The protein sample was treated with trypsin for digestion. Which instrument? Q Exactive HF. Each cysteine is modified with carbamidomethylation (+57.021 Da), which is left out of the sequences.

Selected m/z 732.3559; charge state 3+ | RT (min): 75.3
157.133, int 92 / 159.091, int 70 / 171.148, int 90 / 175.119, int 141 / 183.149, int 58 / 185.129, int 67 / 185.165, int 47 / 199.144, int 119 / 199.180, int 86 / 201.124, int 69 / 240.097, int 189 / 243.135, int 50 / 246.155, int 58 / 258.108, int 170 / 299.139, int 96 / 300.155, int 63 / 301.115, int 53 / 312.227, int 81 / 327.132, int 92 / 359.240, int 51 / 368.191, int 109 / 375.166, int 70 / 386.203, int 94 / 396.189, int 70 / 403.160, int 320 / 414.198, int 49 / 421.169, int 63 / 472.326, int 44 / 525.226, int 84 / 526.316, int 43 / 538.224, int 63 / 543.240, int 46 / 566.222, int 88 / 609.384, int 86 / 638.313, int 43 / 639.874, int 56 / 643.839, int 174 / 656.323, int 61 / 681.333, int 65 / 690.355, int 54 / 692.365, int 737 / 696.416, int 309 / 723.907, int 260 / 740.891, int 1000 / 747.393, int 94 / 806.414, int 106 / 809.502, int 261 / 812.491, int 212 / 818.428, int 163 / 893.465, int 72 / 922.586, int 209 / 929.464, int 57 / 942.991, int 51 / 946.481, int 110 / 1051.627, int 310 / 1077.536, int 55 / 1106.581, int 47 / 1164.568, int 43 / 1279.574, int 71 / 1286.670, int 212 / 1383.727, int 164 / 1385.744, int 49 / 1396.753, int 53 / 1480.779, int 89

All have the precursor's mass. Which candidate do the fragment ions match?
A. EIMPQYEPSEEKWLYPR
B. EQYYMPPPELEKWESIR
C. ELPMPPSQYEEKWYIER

Result: B, EQYYMPPPELEKWESIR.

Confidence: 0.99
Fragment ions: 740.891 y12²⁺, 692.365 y11²⁺, 403.160 b3-H2O, 1286.670 y10, 240.097 b2-H2O, 643.839 y10²⁺, 258.108 b2, 1383.727 y11, 175.119 y1, 806.414 y13²⁺, 299.139 int YY-CO, 327.132 int YY, 1480.779 y12, 566.222 b4-H2O, 159.091 imm. W, 201.124 int SI, 421.169 b3, 690.355 y5, 243.135 int EL